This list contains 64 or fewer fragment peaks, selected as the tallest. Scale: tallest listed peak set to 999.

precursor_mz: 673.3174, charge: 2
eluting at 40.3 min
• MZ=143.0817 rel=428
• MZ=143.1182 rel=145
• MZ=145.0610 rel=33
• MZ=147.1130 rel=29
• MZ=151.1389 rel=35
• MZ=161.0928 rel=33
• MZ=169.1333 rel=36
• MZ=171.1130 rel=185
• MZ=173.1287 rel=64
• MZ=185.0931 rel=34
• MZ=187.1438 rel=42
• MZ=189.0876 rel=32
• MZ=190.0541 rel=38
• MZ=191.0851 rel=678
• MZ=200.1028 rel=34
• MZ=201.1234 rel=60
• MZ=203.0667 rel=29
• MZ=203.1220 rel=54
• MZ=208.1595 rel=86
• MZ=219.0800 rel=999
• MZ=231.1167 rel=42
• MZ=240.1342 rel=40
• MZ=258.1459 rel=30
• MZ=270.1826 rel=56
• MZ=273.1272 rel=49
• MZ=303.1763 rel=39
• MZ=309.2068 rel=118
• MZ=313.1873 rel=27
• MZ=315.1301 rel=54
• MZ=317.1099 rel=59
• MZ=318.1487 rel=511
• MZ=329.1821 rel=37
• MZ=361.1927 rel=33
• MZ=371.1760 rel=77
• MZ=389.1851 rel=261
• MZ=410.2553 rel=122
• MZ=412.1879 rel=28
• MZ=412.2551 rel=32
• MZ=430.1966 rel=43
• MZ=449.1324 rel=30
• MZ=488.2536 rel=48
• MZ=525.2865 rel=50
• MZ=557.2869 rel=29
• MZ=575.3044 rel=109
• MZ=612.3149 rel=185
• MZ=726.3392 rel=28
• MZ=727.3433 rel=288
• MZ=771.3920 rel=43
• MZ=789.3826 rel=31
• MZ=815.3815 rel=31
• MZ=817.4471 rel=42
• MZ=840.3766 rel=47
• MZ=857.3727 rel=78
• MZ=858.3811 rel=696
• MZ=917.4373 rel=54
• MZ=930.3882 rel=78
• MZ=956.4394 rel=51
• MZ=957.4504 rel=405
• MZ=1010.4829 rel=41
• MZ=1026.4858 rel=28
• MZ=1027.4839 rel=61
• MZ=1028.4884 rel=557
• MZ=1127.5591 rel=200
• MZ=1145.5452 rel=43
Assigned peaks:
219.0800 → b2
858.3811 → y8
191.0851 → a2
1028.4884 → y10
318.1487 → b3
957.4504 → y9
727.3433 → y7
389.1851 → b4
1127.5591 → y11
612.3149 → y6
171.1130 → internal VA
143.1182 → internal VA-CO
410.2553 → y4
309.2068 → y3
208.1595 → y2
371.1760 → b4-H2O
270.1826 → internal VAV
203.1220 → internal MV-CO
525.2865 → y5
488.2536 → b5
840.3766 → y8-H2O
231.1167 → internal MV
1010.4829 → y10-H2O
151.1389 → y1
361.1927 → a4
449.1324 → internal MDSD
203.0667 → internal DS
Call: SMVAVMDSDTTGK(+4)
P(correct): 99%
Other contenders: nothing close
Modifications: a SILAC label on K13 | Chemical formula: C53H88[2H]4N14O22S2 | Monoisotopic mass: 1344.6203 Da | Mass error: -0.0 ppm | Cleavages seen: 11 of 12 | Protein: Calpain small subunit 1 (CAPNS1, P04632) | Position in protein: 146-158 | Species: Homo sapiens | Measured neutral mass: 1344.620 Da | Order not shown by the fragments: S1-M2

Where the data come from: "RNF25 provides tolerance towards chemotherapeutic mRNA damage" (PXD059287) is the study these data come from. The sample was obtained from Homo sapiens. The study asks how cells tolerate RNA damage caused by the chemotherapeutic nucleoside analogue azacytidine, and identifies RNF25 as a resistance factor and GCN1/GCN2 as mediators of the integrated stress response. Triple-SILAC-labelled HAP1 cells of different genotypes (control AAVS, RNF25, GCN1 or GCN2 knockout) were treated with cytidine or azacytidine for 4 hours. Labels were pooled, and ubiquitylome (diGly) and phosphoproteome enrichments were analysed. Conditions of this sample: strain: HAP1; material: cells; dose: 5 µM; time: 4 hours; extract: diGly (ubiquitin remnant) peptide enrichment. The enzyme used for digestion was trypsin. Setup: Q Exactive Plus, HCD.